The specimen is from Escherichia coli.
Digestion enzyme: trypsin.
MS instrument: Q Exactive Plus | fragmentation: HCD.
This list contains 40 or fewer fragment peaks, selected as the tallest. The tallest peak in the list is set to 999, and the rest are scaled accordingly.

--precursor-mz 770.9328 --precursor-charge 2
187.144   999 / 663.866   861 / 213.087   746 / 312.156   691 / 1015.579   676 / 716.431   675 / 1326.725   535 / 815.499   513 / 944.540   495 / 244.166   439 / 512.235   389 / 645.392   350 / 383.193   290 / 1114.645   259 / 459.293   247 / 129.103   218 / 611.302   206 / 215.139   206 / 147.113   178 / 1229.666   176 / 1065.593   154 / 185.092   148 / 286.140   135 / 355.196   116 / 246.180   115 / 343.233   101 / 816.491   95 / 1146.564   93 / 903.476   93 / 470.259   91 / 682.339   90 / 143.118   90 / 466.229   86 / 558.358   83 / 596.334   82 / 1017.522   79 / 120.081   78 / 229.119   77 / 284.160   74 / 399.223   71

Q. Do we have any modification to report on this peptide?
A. Modifications to report: none.

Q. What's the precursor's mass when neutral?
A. Subtract 1.00728 from the m/z and multiply the result by 2: 1539.851 Da.

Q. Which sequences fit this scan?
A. TIPDVAEVASVGGVVK
Confidence: 99%
Not ruled out: none found

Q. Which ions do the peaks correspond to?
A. y1-18 (129.103), y1 (147.113), internal-PD-28 (185.092), a2 (187.144), internal-PD (213.087), b2 (215.139), internal-EV (229.119), y2 (246.180), internal-PDV (312.156), internal-PDVA (383.193), y5 (459.293), internal-PDVAE (512.235), y6 (558.358), internal-PDVAEV (611.302), y7 (645.392), y14^2+ (663.866), y8 (716.431), y9 (815.499), y10 (944.540), y11 (1015.579), y12 (1114.645), y13 (1229.666), y14 (1326.725)
Further peaks fit a co-eluting peptide: ADVLAKPAVEAVENGDIQFVPK/3 at m/z 770.75, with y2 (244.166), b3 (286.140), y3 (343.233), b4 (399.223), b5 (470.259), b11 (1065.593)